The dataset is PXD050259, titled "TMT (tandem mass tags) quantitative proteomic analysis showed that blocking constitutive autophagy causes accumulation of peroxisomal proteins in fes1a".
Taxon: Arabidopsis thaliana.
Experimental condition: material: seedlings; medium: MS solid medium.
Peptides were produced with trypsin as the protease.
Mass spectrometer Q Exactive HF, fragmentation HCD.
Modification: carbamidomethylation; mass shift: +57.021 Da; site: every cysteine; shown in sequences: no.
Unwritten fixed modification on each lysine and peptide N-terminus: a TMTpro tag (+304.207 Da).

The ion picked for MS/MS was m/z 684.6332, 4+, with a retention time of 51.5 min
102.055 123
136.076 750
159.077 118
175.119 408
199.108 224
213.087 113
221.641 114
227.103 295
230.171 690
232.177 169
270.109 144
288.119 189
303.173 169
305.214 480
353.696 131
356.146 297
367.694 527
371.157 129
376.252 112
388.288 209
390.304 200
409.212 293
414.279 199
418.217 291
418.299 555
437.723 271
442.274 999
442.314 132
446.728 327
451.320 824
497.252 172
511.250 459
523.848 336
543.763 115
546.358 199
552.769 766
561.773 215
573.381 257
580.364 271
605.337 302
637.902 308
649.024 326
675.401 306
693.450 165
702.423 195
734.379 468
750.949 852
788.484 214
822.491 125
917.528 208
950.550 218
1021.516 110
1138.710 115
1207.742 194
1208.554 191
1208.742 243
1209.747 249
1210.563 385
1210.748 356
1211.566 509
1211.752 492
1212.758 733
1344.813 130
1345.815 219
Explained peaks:
451.320,y1 +K
442.314,y2++ +K
523.848,y3++ +Y
573.381,y4++ +V
637.902,y5++ +E
702.423,y6++ +E
750.949,y7++ +P
442.274,b1 +H
221.641,b1++
605.337,b2 +Y
303.173,b2++
734.379,b3 +E
367.694,b3++
418.217,b4++ +T
446.728,b5++ +G
511.250,b6++ +E
561.773,b7++ +T
409.212,b4-H2O++
437.723,b5-H2O++
552.769,b7-H2O++
414.279,a1
159.077,internal TG
199.108,internal PE-CO
227.103,internal PE
270.109,internal ETG-H2O
288.119,internal ETG
356.146,internal PEE
102.055,imm E
136.076,imm Y
305.214,tag ion
Candidate peptides:
* HYETGETLPEEVYKK (0.99)
Formula: C106[13C]21H198N22[15N]6O37; Monoisotopic mass: 2734.4999 Da; Bond coverage: 14 of 14; Order not fixed by the main ion series: none